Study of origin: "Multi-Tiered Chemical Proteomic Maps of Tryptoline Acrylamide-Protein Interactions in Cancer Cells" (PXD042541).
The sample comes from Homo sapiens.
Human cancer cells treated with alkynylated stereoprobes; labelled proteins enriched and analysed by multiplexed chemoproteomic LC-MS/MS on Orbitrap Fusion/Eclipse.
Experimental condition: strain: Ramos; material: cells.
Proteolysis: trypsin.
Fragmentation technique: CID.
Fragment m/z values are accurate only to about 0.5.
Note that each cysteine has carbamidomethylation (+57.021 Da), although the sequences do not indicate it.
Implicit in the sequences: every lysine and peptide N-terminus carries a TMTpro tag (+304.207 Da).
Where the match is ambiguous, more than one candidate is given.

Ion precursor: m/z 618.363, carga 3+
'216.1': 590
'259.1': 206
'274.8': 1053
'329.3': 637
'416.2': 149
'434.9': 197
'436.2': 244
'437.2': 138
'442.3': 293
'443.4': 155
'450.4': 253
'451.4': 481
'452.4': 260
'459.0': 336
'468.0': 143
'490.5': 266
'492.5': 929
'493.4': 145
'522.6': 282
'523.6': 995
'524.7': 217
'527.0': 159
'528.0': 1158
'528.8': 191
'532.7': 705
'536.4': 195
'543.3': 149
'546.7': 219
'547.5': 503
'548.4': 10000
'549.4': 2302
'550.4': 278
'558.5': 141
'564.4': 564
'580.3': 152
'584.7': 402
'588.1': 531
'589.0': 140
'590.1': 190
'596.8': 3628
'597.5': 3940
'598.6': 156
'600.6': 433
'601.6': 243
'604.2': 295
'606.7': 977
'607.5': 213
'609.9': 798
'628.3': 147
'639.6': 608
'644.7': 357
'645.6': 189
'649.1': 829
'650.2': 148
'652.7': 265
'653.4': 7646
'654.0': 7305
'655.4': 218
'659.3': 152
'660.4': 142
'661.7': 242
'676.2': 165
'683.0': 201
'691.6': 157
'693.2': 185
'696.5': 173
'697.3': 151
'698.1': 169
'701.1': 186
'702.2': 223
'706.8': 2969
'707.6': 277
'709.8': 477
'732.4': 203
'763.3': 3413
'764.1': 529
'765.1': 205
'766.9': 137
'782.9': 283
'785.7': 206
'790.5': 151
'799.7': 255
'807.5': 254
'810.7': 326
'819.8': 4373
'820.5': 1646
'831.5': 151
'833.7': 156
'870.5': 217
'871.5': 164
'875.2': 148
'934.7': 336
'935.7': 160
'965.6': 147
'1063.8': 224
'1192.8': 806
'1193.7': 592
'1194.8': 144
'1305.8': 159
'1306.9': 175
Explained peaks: y2 +PK 548.4 | y2^2 274.8 | b2 +LW 604.2 | b3 +Q 732.4 | b5 +TT 934.7 | b7 +EE 1192.8 | b7^2 596.8 | b8^2 +I 653.4 | b6-H2O^2 523.6 | y2+i 549.4 | b5+i 935.7 | b7+i 1193.7
What it could be:
#1 LWQTTEEIPK	probable
Formula: C73[13C]14H139N15[15N]4O24
Calculated monoisotopic mass: 1852.0591 Da
Share of listed intensity explained: 37%
Bonds covered: 5 of 9
Precursor neutral mass: 1852.067 Da